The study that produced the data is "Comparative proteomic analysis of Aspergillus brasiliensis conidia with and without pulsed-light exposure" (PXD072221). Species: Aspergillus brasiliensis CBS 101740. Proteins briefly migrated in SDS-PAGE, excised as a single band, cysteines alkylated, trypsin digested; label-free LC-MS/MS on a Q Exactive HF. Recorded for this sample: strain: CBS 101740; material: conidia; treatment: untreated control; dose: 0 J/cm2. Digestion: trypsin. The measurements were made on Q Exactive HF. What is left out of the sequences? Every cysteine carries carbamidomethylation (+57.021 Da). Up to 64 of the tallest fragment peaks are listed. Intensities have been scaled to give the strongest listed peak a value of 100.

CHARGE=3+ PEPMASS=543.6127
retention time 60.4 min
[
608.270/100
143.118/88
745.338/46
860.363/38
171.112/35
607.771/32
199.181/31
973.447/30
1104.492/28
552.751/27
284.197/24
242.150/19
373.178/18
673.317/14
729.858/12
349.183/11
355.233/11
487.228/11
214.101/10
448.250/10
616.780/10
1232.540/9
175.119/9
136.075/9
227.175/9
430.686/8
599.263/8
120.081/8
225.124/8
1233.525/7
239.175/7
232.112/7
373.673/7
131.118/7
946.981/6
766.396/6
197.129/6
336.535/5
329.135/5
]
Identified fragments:
175.119 y1
349.183 y3
448.250 y4
608.270 y5
745.338 y6
373.178 y6²⁺
860.363 y7
430.686 y7²⁺
973.447 y8
487.228 y8²⁺
1104.492 y9
552.751 y9²⁺
1232.540 y10
616.780 y10²⁺
673.317 y11²⁺
729.858 y12²⁺
171.112 b2
284.197 b3
607.771 y10-H2O²⁺
143.118 a2
199.181 internal IL-CO
227.175 internal IL
242.150 internal IQ
355.233 internal LIQ
Proposed sequence: GILIQMLDHCVSSR - 99%
Calculated mass: 1627.8174 Da; Share of listed intensity explained: 85%; Backbone bonds with an ion: 11 of 13; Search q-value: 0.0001; Source protein: Nephrocystin 3-like N-terminal domain-containing protein (ASPBRDRAFT_162737, A0A1L9U5M6); Species: Aspergillus brasiliensis